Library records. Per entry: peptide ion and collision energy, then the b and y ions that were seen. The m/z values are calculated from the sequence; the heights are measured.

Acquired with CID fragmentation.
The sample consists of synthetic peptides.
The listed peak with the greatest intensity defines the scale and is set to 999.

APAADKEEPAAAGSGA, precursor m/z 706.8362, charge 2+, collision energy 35
234.108 20 y3
240.134 60 b3
291.130 90 y4
311.171 80 b4
362.167 200 y5
426.198 90 b5
433.204 160 y6
455.219 40 b9²⁺
490.738 20 b10²⁺
504.241 40 y7
526.256 160 b11²⁺
551.754 20 y12²⁺
554.293 80 b6
561.775 350 b12²⁺
590.286 210 b13²⁺
601.294 959 y8
622.791 30 y14²⁺
633.802 879 b14²⁺
662.312 320 b15²⁺
671.318 230 y15²⁺
683.336 160 b7
730.337 60 y9
812.378 999 b8
859.379 40 y10
909.431 70 b9
980.468 370 b10
987.474 100 y11
1051.505 719 b11
1102.501 110 y12
1122.543 649 b12
1173.538 70 y13
1179.564 110 b13
1244.575 70 y14

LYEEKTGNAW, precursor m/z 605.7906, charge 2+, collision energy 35
205.097 120 y1
276.134 60 y2
277.155 330 b2
390.177 10 y3
406.197 90 b3
447.199 30 y4
467.717 30 y8²⁺
503.746 40 b9²⁺
535.240 120 b4
548.246 130 y5
549.249 120 y9²⁺
663.335 80 b5
676.341 160 y6
764.383 40 b6
805.384 300 y7
821.404 30 b7
934.427 999 y8
935.447 340 b8
1006.484 280 b9
1097.490 40 y9

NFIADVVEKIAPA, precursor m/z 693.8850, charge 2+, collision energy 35
258.145 50 y3
375.203 20 b3
499.324 20 y5
508.774 40 b9²⁺
565.316 90 b10²⁺
600.835 220 b11²⁺
628.366 40 y6
636.864 20 y12²⁺
649.361 220 b12²⁺
660.335 30 b6
727.435 30 y7
759.404 20 b7
826.503 10 y8
888.446 20 b8
941.530 10 y9
1012.567 30 y10
1016.541 30 b9
1125.651 10 y11
1129.625 130 b10
1200.662 999 b11

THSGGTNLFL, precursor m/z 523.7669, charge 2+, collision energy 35
279.170 300 y2
384.685 150 b8²⁺
392.254 40 y3
440.189 10 b5
458.220 999 b9²⁺
506.297 90 y4
541.237 10 b6
655.279 30 b7
768.363 599 b8
915.432 160 b9

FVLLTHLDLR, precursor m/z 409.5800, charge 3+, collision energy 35
247.144 190 b2
288.203 120 y2
327.190 10 y5²⁺
360.228 20 b3
377.714 60 y6²⁺
434.256 100 y7²⁺
470.269 20 b8²⁺
490.798 999 y8²⁺
540.332 90 y9²⁺
754.421 10 y6

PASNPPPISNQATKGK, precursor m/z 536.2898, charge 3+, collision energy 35
169.097 30 b2
256.129 20 b3
370.172 80 b4
373.711 30 y7²⁺
417.227 40 y8²⁺
433.277 20 y4
467.225 30 b5
504.314 60 y5
522.296 30 y10²⁺
564.278 10 b6
570.822 50 y11²⁺
619.349 999 y12²⁺
632.373 20 y6
676.370 120 y13²⁺
719.886 679 y14²⁺
730.878 10 b15²⁺
746.416 30 y7
755.405 180 y15²⁺
774.414 30 b8
833.448 50 y8
1043.584 20 y10

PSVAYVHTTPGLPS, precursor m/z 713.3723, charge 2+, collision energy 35
203.103 80 y2
284.160 10 b3
316.187 100 y3
355.198 30 b4
428.222 10 b8²⁺
470.261 260 y5
518.261 80 b5
555.783 40 b11²⁺
571.309 30 y6
612.325 290 b12²⁺
617.329 90 b6
660.851 260 b13²⁺
664.846 10 y13²⁺
672.356 20 y7
754.388 40 b7
809.415 100 y8
855.436 40 b8
908.484 50 y9
956.484 360 b9
1053.536 10 b10
1071.547 40 y10
1110.558 200 b11
1142.584 30 y11
1223.642 999 b12
1241.652 10 y12

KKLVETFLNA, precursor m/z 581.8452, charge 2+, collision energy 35
204.098 50 y2
257.197 10 b2
317.182 20 y3
370.281 10 b3
464.250 20 y4
469.350 70 b4
480.300 190 b8²⁺
537.321 999 b9²⁺
565.298 40 y5
598.392 40 b5
694.341 20 y6
699.440 30 b6
793.409 10 y7
846.508 60 b7
906.493 10 y8
959.592 240 b8
1034.588 10 y9

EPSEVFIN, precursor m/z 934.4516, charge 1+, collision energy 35
314.135 14 b3
393.213 43 y3
443.177 29 b4
492.282 29 y4
542.246 214 b5
621.324 29 y5
689.314 357 b6
708.356 14 y6
802.398 999 b7

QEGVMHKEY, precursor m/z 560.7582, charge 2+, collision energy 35
182.081 184 y1
258.108 210 b2
311.124 158 y2
315.130 79 b3
341.652 53 b6²⁺
354.163 53 y5²⁺
403.697 53 y6²⁺
405.700 26 b7²⁺
414.198 210 b4
432.208 421 y7²⁺
439.219 841 y3
470.221 815 b8²⁺
496.729 105 y8²⁺
545.239 131 b5
576.278 736 y4
682.298 421 b6
707.318 999 y5
806.387 53 y6
810.393 184 b7
863.408 683 y7
939.435 53 b8
992.451 53 y8

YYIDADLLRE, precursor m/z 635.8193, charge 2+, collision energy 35
304.162 190 y2
323.182 10 y5²⁺
327.134 589 b2
416.214 10 y7²⁺
417.246 160 y3
440.218 120 b3
472.756 50 y8²⁺
530.330 130 y4
554.288 20 y9²⁺
555.245 130 b4
562.293 699 b9²⁺
626.282 410 b5
645.357 220 y5
716.394 200 y6
741.309 70 b6
831.421 669 y7
854.393 80 b7
944.505 999 y8
967.477 110 b8
1107.568 30 y9
1123.578 100 b9

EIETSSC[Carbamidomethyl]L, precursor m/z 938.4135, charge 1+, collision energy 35
292.133 111 y2
372.177 81 b3
379.165 141 y3
466.197 212 y4
473.224 141 b4
560.256 222 b5
567.244 999 y5
647.288 313 b6
696.287 818 y6
807.319 726 b7

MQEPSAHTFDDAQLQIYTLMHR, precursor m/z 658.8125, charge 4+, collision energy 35
260.106 100 b2
312.178 10 y2
389.149 80 b3
391.169 20 b7²⁺
410.710 20 y6²⁺
443.218 40 y3
467.252 20 y7²⁺
531.282 20 y8²⁺
556.302 40 y4
587.824 30 y9²⁺
630.253 30 b11²⁺
651.853 20 y10²⁺
663.660 10 y16³⁺
665.772 10 b12²⁺
687.372 50 y11²⁺
716.349 30 y18³⁺
729.801 70 b13²⁺
744.885 30 y12²⁺
748.700 979 y19³⁺
781.330 30 b7
786.343 999 b14²⁺
791.715 699 y20³⁺
802.398 50 y13²⁺
820.413 120 y6
834.401 320 y21³⁺
850.373 70 b15²⁺
875.933 30 y14²⁺
882.377 50 b8
906.915 30 b16²⁺
926.457 100 y15²⁺
933.497 50 y7
994.986 20 y16²⁺
1030.505 10 y17²⁺
1061.556 20 y8
1122.547 10 y19²⁺

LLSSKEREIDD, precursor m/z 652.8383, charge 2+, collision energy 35
227.175 80 b2
249.072 30 y2
314.207 30 b3
362.156 20 y3
401.239 30 b4
452.722 40 y7²⁺
472.264 50 b8²⁺
491.198 30 y4
496.238 50 y8²⁺
528.806 130 b9²⁺
529.334 140 b5
539.754 629 y9²⁺
586.320 999 b10²⁺
596.296 120 y10²⁺
647.299 70 y5
658.377 20 b6
776.342 170 y6
814.478 50 b7
904.437 70 y7
943.521 100 b8
991.469 120 y8
1056.605 20 b9
1078.501 360 y9